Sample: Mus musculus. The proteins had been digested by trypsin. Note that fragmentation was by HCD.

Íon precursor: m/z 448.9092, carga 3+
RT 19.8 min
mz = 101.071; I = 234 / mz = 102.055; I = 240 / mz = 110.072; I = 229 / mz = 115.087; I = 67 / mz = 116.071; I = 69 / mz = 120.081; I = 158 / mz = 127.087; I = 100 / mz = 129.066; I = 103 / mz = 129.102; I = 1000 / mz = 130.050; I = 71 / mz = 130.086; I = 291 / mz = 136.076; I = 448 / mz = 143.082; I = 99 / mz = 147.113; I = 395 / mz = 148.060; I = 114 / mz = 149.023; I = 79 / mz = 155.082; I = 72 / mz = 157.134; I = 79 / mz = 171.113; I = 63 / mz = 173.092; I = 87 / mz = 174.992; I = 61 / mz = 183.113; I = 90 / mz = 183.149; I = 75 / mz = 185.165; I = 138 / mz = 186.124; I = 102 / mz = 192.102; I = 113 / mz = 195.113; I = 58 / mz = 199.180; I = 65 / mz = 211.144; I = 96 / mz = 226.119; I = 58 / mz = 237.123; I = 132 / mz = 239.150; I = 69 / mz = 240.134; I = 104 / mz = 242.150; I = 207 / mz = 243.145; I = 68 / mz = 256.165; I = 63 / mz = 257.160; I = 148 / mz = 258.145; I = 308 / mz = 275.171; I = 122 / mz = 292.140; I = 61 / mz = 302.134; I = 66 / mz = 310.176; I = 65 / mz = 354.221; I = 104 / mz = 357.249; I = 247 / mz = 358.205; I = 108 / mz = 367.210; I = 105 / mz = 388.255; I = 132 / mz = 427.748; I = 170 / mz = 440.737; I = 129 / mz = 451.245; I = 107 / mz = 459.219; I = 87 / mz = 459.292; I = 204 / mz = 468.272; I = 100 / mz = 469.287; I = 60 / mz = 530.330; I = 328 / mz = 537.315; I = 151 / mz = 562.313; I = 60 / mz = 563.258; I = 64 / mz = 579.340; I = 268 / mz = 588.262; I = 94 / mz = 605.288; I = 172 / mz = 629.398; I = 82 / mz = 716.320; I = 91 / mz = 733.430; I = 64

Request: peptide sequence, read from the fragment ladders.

Charge 3+ and m/z 448.9092 put the neutral mass of the precursor at 1343.706 Da.

Beginning at water plus a proton (19.018), read the y ions from the C-terminus:
y1 147.113: +128.095 = K
y2 275.171: +128.058 = Q
y3 388.255: +113.084 = L/I
y4 459.292: +71.037 = A
y5 530.330: +71.038 = A
y6 629.398: +99.068 = V
End of the y ladder to MH+: 715.32 = residues left unassigned

Starting from a proton (1.007), the b series reads from the N-terminus:
b2 243.145: +242.138 = possibly E + L/I, or K + N
b4 459.219: +216.074 = possibly D + T, or E + S
b5 588.262: +129.043 = E
b6 716.320: +128.058 = Q

So far the sequence reads (242.138 Da)(216.074 Da)EQVAALQK, with masses in place of the unread parts. Any L could be I.

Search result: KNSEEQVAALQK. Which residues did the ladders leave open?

KN weighs 242.138, for the gap of 242.138.
SE weighs 216.075, for the gap of 216.074.
Calculated mass 1343.704 Da; observed 1343.706 Da.

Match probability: 99%
Ion assignments: 101.071 -> Imm-Q; 102.055 -> Imm-E; 129.102 -> y1-H2O; 130.086 -> y1-NH3; 147.113 -> y1; 226.119 -> b2-NH3; 242.150 -> VAA internal; 243.145 -> b2; 256.165 -> AAL internal; 257.160 -> y2-H2O; 258.145 -> y2-NH3; 275.171 -> y2; 388.255 -> y3; 459.219 -> b4; 459.292 -> y4; 530.330 -> y5; 588.262 -> b5; 629.398 -> y6; 716.320 -> b6